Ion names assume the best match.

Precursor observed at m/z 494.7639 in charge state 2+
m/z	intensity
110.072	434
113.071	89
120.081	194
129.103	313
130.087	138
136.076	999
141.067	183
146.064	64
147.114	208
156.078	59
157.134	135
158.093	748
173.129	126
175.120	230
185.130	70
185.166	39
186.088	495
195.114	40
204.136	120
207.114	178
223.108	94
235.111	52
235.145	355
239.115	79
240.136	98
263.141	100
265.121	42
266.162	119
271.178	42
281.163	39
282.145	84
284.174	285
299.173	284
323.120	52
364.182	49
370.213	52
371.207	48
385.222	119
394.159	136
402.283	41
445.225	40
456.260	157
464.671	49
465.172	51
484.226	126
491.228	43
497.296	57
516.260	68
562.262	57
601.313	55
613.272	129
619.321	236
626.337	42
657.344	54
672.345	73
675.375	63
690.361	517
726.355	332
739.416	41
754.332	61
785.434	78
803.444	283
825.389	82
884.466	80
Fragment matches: 147.114 is y1 +K; 284.174 is y2 +H; 385.222 is y3 +T; 456.260 is y4 +A; 619.321 is y5 +Y; 690.361 is y6 +A; 803.444 is y7 +L; 186.088 is b2 +NA; 299.173 is b3 +L; 370.213 is b4 +A; 129.103 is y1-H2O; 130.087 is y1-NH3; 266.162 is y2-H2O; 601.313 is y5-H2O; 672.345 is y6-H2O; 785.434 is y7-H2O; 281.163 is b3-H2O; 282.145 is b3-NH3; 825.389 is b8-NH3; 158.093 is a2; 271.178 is a3; 157.134 is int(AL-CO); 185.130 is int(AL); 207.114 is int(AY-CO); 235.111 is int(AY); 239.115 is int(TH); 110.072 is immonium H; 136.076 is immonium Y
Assignment: NALAYATHK
ID confidence: near certain
Mods: none; Calculated mass: 987.5138 Da; Error: -0.5 ppm; Bonds covered: 7 of 8; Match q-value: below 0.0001; Measured neutral mass: 987.513 Da; Order not shown by the fragments: N1-A2

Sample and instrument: Digested with trypsin. The peptide ions were fragmented by HCD.